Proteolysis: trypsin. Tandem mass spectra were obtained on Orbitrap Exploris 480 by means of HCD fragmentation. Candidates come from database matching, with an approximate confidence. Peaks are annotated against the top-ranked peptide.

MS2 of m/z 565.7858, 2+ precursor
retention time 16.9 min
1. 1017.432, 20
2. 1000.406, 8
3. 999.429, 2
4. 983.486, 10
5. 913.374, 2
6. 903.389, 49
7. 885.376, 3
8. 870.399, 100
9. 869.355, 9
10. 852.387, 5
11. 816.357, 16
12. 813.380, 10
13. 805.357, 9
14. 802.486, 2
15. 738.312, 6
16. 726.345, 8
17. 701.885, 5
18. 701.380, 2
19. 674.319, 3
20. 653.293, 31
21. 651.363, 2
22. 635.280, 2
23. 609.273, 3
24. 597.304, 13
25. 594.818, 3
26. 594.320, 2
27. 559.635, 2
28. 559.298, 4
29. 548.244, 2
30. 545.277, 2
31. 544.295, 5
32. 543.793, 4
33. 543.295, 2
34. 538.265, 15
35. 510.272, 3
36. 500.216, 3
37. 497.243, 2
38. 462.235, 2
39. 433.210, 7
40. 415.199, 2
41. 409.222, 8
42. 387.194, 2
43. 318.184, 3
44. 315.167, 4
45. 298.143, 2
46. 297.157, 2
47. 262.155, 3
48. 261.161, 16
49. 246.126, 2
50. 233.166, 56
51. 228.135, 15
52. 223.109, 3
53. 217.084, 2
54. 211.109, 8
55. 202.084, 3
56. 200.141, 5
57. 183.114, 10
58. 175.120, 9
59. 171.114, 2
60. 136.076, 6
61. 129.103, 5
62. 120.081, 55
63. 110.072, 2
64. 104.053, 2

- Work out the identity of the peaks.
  {"imm F": 120.081, "imm Y": 136.076, "internal LG": 171.114, "y1": 175.120, "internal SE": 217.084, "a2": 233.166, "b2": 261.161, "b3": 318.184, "y4": 510.272, "y5": 597.304, "y6": 726.345, "y7": 813.380, "y8-H2O": 852.387, "y8": 870.399, "y9": 983.486}

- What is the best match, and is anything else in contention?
  FLGSESYTAR
Certainty: good
Other candidates: -
Looks chimeric with: LNSYDEFSR [z=2] - b2 228.135, y2 262.155, b3 315.167, y3 409.222, y4 538.265, y5 653.293, y6 816.357, y7 903.389, y8 1017.432